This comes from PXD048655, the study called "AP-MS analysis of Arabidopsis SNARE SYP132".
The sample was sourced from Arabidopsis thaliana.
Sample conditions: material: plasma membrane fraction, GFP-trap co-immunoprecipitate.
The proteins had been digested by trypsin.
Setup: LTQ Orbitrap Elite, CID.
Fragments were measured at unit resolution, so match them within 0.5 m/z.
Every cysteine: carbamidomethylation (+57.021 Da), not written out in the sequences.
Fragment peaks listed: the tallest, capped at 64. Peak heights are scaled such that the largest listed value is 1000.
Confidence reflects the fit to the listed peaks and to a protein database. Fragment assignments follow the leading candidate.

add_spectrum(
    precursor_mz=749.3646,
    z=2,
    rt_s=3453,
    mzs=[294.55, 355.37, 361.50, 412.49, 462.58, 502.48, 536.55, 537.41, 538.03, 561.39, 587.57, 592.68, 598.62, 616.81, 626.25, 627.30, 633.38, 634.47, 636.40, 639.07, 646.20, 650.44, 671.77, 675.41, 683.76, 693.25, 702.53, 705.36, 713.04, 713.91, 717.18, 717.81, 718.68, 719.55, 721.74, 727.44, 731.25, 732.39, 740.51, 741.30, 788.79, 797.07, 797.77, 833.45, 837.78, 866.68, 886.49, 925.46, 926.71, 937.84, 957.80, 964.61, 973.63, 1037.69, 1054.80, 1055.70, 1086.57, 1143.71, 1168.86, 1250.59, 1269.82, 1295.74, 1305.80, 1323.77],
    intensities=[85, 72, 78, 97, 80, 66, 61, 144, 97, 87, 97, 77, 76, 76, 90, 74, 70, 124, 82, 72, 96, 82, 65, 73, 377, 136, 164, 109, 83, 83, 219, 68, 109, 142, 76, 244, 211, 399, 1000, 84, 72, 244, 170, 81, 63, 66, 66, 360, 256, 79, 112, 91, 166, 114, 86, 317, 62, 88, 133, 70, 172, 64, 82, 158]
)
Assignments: 361.50 (y3+); 634.47 (y6+); 740.51 (precursor-H2O++); 797.77 (y7+); 926.71 (y8+); 1037.69 (y9-H2O+); 1055.70 (y9+); 1168.86 (y10+); 1250.59 (b11+); 1269.82 (y11+); 1323.77 (a12+)
Ranking:
#1 MPTLEEYGTN[Deamidated]LTK (85%)
#2 something else (15%)
Monoisotopic mass: 1496.7069 Da; Bonds covered: 8 of 12; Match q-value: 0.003; Neutral mass: 1496.715 Da; Order not shown by the fragments: M1-P2, G8-N10, T12-K13